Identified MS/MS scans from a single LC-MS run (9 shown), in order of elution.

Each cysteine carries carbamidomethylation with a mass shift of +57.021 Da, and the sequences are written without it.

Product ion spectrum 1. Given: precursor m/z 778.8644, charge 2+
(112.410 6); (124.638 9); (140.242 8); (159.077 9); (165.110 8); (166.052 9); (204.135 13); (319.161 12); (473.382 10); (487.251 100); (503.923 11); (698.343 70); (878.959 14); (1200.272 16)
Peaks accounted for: 159.077 [b2]; 204.135 [y2]; 319.161 [y3]; 487.251 [y5]; 698.343 [y7]
Sequence: TGDGAESLQPNPADGK
Probability correct: 0.90
Elemental formula: C63H101N19O27 | Bond coverage: 5 of 15 | Observed mass: 1555.714 Da

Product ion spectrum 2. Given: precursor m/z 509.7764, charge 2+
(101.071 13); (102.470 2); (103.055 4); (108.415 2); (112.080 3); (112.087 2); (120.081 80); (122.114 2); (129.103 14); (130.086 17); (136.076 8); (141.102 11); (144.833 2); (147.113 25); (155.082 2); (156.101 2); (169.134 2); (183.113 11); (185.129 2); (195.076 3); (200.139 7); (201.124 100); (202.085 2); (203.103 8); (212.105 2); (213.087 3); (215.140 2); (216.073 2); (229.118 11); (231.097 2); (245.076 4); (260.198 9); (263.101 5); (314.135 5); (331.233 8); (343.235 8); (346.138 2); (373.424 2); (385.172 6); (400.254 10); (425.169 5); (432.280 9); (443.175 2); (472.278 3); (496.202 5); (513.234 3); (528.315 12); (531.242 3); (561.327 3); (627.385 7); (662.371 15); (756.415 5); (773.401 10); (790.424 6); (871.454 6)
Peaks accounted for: 101.071 [immonium Q]; 129.103 [y1-H2O]; 130.086 [y1-NH3]; 147.113 [y1]; 185.129 [int. AL]; 201.124 [a2]; 203.103 [int. TE-CO]; 213.087 [int. TE-H2O]; 229.118 [b2]; 231.097 [int. TE]; 260.198 [y2]; 331.233 [y3]; 432.280 [y4]; 561.327 [y5]; 662.371 [y6]; 773.401 [y7-NH3]; 790.424 [y7]
Sequence: DLQTETALK
Probability correct: 0.99
Elemental formula: C43H75N11O17 | Bond coverage: 7 of 8 | Observed mass: 1017.538 Da

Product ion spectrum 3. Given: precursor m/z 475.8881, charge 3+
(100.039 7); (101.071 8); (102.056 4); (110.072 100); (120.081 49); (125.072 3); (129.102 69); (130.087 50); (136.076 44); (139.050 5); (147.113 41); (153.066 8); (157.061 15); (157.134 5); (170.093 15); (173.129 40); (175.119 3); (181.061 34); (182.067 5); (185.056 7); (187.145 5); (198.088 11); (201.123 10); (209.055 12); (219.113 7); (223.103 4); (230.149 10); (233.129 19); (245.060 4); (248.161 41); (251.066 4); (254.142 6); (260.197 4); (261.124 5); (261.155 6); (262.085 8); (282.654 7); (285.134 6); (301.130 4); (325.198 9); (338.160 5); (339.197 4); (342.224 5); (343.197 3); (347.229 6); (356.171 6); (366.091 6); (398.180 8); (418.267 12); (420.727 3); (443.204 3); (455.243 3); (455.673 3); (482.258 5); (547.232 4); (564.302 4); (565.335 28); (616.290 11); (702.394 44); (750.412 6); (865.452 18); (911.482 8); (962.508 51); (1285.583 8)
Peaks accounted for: 110.072 [immonium H]; 120.081 [immonium F]; 129.102 [y1-H2O]; 130.087 [y1-NH3]; 136.076 [immonium Y]; 147.113 [y1]; 198.088 [b2-CH4SO]; 201.123 [y4-NH3 2+]; 219.113 [int. FA]; 230.149 [y2-H2O]; 233.129 [int. PY-CO]; 245.060 [b2-NH3]; 248.161 [y2]; 261.124 [int. PY]; 262.085 [b2]; 285.134 [int. HF]; 301.130 [int. YH]; 347.229 [y3]; 356.171 [int. HFA]; 398.180 [int. PYH]; 418.267 [y4]; 455.243 [int. HFAV]; 565.335 [y5]; 616.290 [int. PYHFA]; 702.394 [y6]; 865.452 [y7]; 962.508 [y8]
Sequence: NM[+15.9949]SDPYHFAVTK
Probability correct: 0.99
Elemental formula: C63H92N16O20S | Bond coverage: 9 of 11 | Observed mass: 1424.642 Da

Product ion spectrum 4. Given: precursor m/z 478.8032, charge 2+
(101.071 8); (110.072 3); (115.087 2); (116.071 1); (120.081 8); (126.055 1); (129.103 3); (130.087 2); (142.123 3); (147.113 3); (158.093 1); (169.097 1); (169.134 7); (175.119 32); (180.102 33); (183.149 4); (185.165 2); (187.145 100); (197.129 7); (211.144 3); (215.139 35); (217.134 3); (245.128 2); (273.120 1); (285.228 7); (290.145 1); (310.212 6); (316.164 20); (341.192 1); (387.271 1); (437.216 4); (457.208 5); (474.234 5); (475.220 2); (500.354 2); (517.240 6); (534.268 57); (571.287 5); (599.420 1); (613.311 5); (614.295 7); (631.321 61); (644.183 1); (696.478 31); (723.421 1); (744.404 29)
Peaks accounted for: 158.093 [y1-NH3]; 175.119 [y1]; 197.129 [b2-CH4SO]; 387.271 [y3]; 500.354 [y4]; 599.420 [y5]; 696.478 [y6]
Sequence: LM[+15.9949]PVLIVR
Probability correct: 0.90
Elemental formula: C44H81N11O10S | Bond coverage: 5 of 7 | Observed mass: 955.592 Da
Likely co-fragmented peptide: TILPPFDR (2+), giving 215.139 [b2]; 290.145 [y2]; 437.216 [y3]; 534.268 [y4]; 631.321 [y5]; 744.404 [y6]

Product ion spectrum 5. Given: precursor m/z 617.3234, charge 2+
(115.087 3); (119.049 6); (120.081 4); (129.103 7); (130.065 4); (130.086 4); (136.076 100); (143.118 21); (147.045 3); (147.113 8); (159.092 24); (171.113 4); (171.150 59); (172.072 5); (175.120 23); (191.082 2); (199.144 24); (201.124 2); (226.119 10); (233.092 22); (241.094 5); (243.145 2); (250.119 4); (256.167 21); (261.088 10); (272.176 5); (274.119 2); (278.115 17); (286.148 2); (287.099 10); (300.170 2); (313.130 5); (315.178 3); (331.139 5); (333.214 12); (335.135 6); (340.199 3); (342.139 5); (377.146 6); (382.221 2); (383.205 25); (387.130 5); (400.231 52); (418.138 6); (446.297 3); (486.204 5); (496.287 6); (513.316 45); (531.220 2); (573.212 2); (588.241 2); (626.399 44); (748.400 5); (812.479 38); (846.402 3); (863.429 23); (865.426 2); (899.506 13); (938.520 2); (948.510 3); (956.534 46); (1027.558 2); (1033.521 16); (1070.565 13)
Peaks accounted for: 136.076 [immonium Y]; 159.092 [immonium W]; 172.072 [int. NG]; 175.120 [y1]; 226.119 [int. PQ]; 250.119 [a2]; 261.088 [b2-NH3]; 272.176 [int. WI-CO]; 274.119 [int. SW]; 278.115 [b2]; 286.148 [y2-NH3]; 300.170 [int. WI]; 313.130 [int. GSW-H2O]; 331.139 [int. GSW]; 335.135 [b3]; 382.221 [y3-H2O]; 383.205 [y3-NH3]; 400.231 [y3]; 496.287 [y4-NH3]; 513.316 [y4]; 626.399 [y5]; 812.479 [y6]; 899.506 [y7]; 938.520 [y8-H2O]; 956.534 [y8]
Sequence: YNGSWILPQR
Probability correct: 0.99
Elemental formula: C57H84N16O15 | Bond coverage: 7 of 9 | Observed mass: 1232.632 Da

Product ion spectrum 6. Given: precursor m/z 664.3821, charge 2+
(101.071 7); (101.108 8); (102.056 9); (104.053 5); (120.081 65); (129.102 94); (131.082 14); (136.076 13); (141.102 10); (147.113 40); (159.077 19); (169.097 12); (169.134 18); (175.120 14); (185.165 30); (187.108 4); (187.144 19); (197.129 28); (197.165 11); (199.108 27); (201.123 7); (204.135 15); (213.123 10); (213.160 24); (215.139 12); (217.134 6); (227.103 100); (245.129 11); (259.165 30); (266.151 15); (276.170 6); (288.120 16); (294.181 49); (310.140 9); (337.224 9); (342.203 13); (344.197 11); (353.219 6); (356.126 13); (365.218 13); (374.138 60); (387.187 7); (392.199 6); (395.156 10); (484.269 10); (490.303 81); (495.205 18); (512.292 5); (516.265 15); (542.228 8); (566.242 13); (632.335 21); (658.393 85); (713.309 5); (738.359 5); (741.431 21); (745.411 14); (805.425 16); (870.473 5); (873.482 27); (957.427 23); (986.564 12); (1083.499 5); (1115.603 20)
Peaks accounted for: 101.071 [immonium Q]; 102.056 [immonium E]; 175.120 [y1]; 185.165 [a2]; 213.160 [b2]; 342.203 [b3]; 632.335 [y6]; 745.411 [y7]; 873.482 [y8]; 986.564 [y9]; 1115.603 [y10]
Sequence: IVEIQLASVAER
Probability correct: 0.90
Elemental formula: C58H102N16O19 | Bond coverage: 6 of 11 | Observed mass: 1326.750 Da

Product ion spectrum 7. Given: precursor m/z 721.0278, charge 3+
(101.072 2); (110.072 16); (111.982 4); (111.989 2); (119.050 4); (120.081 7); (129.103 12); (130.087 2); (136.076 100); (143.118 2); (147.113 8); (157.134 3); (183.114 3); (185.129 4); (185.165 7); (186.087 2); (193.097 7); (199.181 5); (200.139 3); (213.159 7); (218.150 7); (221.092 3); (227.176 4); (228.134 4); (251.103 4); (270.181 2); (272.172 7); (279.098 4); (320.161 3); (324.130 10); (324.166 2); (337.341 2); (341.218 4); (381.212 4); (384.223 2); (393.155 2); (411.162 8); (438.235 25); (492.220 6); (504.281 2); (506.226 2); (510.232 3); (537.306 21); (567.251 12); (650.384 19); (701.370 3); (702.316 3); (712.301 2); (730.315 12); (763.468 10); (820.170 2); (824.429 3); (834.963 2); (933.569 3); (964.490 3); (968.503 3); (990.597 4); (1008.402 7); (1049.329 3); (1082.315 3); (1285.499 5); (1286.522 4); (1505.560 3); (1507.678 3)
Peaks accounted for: 110.072 [immonium H]; 129.103 [y1-H2O]; 130.087 [y1-NH3]; 136.076 [immonium Y]; 147.113 [y1]; 185.165 [int. IV-CO]; 193.097 [int. GY-CO]; 199.181 [int. LI-CO]; 200.139 [y2-H2O]; 213.159 [int. IV]; 218.150 [y2]; 221.092 [int. GY]; 227.176 [int. LI]; 228.134 [int. GGL]; 251.103 [int. YD-CO]; 270.181 [int. IVG]; 279.098 [int. YD]; 320.161 [int. VGY]; 324.130 [b3]; 324.166 [int. HSV]; 341.218 [int. GGLI]; 381.212 [y3]; 393.155 [b4-H2O]; 411.162 [b4]; 438.235 [y4]; 492.220 [b5-H2O]; 510.232 [b5]; 537.306 [y5]; 567.251 [b6]; 650.384 [y6]; 702.316 [a7]; 712.301 [b7-H2O]; 730.315 [b7]; 763.468 [y7]; 933.569 [y9]; 990.597 [y10]; 1008.402 [b9]; 1285.499 [b12]
Sequence: DAHSVGYYDYGGLIIVGYAK
Probability correct: 0.99
Elemental formula: C101H145N23O30 | Bond coverage: 16 of 19 | Observed mass: 2160.062 Da

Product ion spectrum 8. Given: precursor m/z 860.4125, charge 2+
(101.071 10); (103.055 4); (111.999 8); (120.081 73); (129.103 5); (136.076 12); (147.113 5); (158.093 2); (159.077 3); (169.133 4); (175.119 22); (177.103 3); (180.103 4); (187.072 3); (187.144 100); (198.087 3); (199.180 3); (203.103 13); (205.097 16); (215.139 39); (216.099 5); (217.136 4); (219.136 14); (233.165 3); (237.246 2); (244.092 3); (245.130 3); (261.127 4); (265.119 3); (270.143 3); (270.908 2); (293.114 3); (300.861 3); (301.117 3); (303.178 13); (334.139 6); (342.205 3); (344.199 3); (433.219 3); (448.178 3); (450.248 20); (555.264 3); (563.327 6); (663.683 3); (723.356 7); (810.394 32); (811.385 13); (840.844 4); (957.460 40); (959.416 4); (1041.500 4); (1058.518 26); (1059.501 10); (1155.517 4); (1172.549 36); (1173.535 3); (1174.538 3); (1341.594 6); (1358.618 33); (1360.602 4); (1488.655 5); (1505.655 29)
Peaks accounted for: 120.081 [immonium F]; 158.093 [y1-NH3]; 159.077 [int. GE-CO]; 175.119 [y1]; 177.103 [int. FG-CO]; 187.072 [int. GE]; 187.144 [a2]; 198.087 [int. NT-H2O]; 205.097 [int. FG]; 215.139 [b2]; 216.099 [int. NT]; 244.092 [int. EN]; 303.178 [y3]; 334.139 [int. FGE]; 344.199 [b3-H2O]; 433.219 [y4-NH3]; 450.248 [y4]; 563.327 [y5]; 723.356 [y6]; 810.394 [y7]; 957.460 [y8]; 1058.518 [y9]; 1155.517 [y10-NH3]; 1172.549 [y10]; 1341.594 [y12-NH3]; 1358.618 [y12]; 1488.655 [y13-NH3]
Sequence: TLFGENTFSCIFGAR
Probability correct: 0.99
Elemental formula: C77H114N20O23S | Bond coverage: 11 of 14 | Observed mass: 1718.810 Da

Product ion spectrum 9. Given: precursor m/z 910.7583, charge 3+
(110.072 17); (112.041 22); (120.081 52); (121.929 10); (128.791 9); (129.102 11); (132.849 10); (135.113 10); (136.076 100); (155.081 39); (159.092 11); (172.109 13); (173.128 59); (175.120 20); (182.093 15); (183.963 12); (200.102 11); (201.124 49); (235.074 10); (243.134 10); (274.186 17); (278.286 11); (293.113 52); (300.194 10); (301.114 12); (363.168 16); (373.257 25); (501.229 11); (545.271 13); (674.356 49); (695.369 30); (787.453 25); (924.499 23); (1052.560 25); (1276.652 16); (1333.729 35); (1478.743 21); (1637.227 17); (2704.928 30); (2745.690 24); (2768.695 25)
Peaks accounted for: 110.072 [immonium H]; 120.081 [immonium F]; 136.076 [immonium Y]; 159.092 [immonium W]; 172.109 [a2]; 175.120 [y1]; 182.093 [b2-H2O]; 200.102 [b2]; 235.074 [int. M[+15.9949]S]; 243.134 [int. EI]; 274.186 [y2]; 293.113 [int. YE]; 363.168 [b3]; 373.257 [y3]; 674.356 [y5]; 787.453 [y6]; 924.499 [y7]; 1052.560 [y8]
Sequence: QAYEVM[+15.9949]M[+15.9949]SSFETEIQHLWDVVR
Probability correct: 0.90
Elemental formula: C120H180N30O39S2 | Bond coverage: 9 of 21 | Observed mass: 2729.253 Da

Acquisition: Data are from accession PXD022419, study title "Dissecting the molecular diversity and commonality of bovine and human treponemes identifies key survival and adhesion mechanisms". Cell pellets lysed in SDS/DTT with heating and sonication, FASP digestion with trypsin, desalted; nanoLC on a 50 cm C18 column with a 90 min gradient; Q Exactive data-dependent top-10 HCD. The proteins underwent trypsin digestion. Note that the instrument was Q Exactive.